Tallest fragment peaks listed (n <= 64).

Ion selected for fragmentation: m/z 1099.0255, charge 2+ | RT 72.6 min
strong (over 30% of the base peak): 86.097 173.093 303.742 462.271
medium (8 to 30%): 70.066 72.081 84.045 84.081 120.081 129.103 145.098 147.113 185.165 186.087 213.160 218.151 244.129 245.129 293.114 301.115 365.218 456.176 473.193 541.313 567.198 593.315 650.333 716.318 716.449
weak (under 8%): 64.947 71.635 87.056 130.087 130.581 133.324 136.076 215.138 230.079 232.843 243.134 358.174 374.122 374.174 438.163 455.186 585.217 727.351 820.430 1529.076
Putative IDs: {"TAANDEEGFELLSGLGMPFAK": "very strong"}
Modified residues: none
Monoisotopic mass: 2196.0409 Da
Mass error: -2.0 ppm
Explained intensity: 69%
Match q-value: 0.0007
Source protein: Large ribosomal subunit protein uL5 (rplE, A0A3F3HBK9)
Location: 160-180
Termini: one end was not made by the enzyme
Order not shown by the fragments: T1-A2, E6-S13, G14-L15
Marked peaks:
  462.271 y4
  86.097 Imm-L/I
  173.093 b2
  218.151 y2
  145.098 a2
  650.333 y6
  147.113 y1
  70.066 Imm-P
  245.129 int PF
  244.129 b3
  129.103 y1-H2O
  120.081 Imm-F
  84.081 Imm-K-NH3
  365.218 y3
  186.087 int AN
  301.115 int AND
  473.193 b5
  84.045 Imm-E-H2O
  456.176 b5-NH3
  593.315 y5
  455.186 b5-H2O
  230.079 int ND
  374.122 int DEE
  215.138 int EL-CO
  585.217 b6-NH3
  358.174 b4
  243.134 int EL
  130.087 y1-NH3
  820.430 y8
  87.056 Imm-N

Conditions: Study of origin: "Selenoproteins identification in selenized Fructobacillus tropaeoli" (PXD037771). Taxonomy: Fructobacillus tropaeoli. Digested with trypsin. Mass spectrometer: Q Exactive HF. Fragmentation method: HCD.